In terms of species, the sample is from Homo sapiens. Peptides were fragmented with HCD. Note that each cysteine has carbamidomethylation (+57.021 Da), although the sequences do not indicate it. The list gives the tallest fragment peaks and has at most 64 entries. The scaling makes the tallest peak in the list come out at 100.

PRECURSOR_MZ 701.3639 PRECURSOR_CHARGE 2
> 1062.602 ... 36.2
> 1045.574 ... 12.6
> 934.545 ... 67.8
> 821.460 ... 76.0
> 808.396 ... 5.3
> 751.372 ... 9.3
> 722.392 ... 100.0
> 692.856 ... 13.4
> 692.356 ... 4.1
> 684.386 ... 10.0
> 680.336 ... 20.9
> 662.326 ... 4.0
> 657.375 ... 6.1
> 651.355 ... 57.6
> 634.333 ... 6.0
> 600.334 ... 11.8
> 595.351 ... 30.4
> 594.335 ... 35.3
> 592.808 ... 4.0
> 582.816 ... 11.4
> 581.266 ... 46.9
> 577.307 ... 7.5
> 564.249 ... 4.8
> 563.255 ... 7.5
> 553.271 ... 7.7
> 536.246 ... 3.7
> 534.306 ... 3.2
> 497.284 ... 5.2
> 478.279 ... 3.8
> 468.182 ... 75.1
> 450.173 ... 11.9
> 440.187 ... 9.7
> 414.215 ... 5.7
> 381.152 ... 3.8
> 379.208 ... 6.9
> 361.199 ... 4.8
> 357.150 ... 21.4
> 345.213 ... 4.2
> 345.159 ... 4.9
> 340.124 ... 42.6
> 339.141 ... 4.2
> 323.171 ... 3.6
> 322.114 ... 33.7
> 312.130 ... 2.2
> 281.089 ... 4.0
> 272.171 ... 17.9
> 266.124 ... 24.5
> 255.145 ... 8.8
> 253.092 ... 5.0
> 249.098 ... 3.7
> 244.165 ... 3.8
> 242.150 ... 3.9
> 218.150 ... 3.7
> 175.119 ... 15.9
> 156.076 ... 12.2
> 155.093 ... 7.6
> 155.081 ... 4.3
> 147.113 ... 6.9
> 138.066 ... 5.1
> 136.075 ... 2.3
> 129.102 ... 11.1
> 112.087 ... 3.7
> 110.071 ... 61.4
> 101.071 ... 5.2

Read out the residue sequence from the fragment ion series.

The precursor at m/z 701.3639, charge 2+, has a neutral mass of 1400.713 Da.

y series, reading in from the C-terminus, initial value water plus a proton (19.018):
y1 175.119: +156.101 = R
y2 272.171: +97.052 = P
y4 497.284: +225.113 = a gap, perhaps P + Q
y5 594.335: +97.051 = P
y6 651.355: +57.020 = G
y7 722.392: +71.037 = A
y8 821.460: +99.068 = V
y9 934.545: +113.085 = L/I
y10 1062.602: +128.057 = Q
MH+ - last y ion: 339.12 = a gap, not read here

b ions: N-terminus first, starting mass one proton (1.007):
b 340.124: +339.117 = a gap, not read here
b 468.182: +128.058 = Q
b 581.266: +113.084 = L/I
b 680.336: +99.070 = V
b 751.372: +71.036 = A
b 808.396: +57.024 = G

What the steps support is [339.117]QLVAGP[225.113]PR; they leave the rest open. Any L could be I.

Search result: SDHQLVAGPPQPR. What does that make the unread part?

339.117 Da is SDH, whose residues add up to 339.118.
225.113 Da is PQ, whose residues add up to 225.111.
The peptide's calculated mass is 1400.716 Da.

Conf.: 99%
Fragment matches:
* 101.071 = Imm-Q
* 110.071 = Imm-H
* 112.087 = Imm-R-NH3
* 155.081 = int(GP)
* 175.119 = y1
* 242.150 = int(QL)
* 253.092 = int(DH)
* 255.145 = y2-NH3
* 266.124 = int(HQ)
* 272.171 = y2
* 312.130 = a3
* 322.114 = b3-H2O
* 323.171 = int(PPQ)
* 340.124 = b3
* 379.208 = int(HQL)
* 381.152 = int(DHQ)
* 440.187 = a4
* 450.173 = b4-H2O
* 468.182 = b4
* 478.279 = int(HQLV)
* 497.284 = y4
* 553.271 = a5
* 563.255 = b5-H2O
* 577.307 = y5-NH3
* 581.266 = b5
* 594.335 = y5
* 600.334 = y11++
* 634.333 = y6-NH3
* 651.355 = y6
* 662.326 = b6-H2O
* 680.336 = b6
* 692.356 = precursor-H2O++
* 692.856 = precursor-NH3++
* 722.392 = y7
* 751.372 = b7
* 808.396 = b8
* 821.460 = y8
* 934.545 = y9
* 1045.574 = y10-NH3
* 1062.602 = y10